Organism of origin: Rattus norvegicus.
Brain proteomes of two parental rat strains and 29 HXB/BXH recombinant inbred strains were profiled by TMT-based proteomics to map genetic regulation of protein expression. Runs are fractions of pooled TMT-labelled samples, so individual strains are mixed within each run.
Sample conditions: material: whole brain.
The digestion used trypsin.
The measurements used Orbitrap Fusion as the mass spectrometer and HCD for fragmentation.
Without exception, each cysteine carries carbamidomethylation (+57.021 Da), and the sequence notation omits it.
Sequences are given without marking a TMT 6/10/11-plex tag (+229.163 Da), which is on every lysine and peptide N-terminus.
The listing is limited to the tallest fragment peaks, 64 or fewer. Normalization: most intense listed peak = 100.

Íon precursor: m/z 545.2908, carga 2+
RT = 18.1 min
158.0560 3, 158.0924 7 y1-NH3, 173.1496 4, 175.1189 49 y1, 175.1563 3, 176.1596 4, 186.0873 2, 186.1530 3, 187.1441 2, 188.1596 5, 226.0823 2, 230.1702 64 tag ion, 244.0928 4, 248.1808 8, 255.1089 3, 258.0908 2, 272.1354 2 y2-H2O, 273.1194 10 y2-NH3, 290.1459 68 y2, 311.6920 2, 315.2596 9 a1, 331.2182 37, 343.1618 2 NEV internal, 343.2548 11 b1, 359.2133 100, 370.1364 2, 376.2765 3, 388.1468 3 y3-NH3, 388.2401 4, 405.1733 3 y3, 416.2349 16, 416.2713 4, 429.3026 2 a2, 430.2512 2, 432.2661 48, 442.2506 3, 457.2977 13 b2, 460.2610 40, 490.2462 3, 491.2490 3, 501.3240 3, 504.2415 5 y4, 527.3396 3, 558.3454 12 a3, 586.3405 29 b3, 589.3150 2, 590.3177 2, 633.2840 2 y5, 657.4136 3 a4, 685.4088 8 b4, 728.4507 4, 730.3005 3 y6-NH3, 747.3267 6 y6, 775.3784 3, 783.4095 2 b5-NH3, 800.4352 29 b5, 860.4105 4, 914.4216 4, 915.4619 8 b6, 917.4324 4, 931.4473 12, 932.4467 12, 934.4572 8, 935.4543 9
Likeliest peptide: LNEVDDR
Reliability: near certain, 99%
Matched intensity: 48% | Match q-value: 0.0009 | Organism: Rattus norvegicus | Order not fixed by the main ion series: none